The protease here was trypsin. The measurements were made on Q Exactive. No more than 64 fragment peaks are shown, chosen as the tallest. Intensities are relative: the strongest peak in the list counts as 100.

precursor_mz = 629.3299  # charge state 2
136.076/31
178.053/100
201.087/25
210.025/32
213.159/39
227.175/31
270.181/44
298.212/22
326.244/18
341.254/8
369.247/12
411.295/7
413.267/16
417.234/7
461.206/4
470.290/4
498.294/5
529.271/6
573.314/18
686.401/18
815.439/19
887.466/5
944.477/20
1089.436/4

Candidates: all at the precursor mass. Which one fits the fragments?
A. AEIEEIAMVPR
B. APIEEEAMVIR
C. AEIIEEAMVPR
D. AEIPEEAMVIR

It is A, AEIEEIAMVPR.

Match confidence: firm, 99%
Ion assignments:
- b(2), 201.087
- y(8), 944.477
- y(7), 815.439
- y(6), 686.401
- y(5), 573.314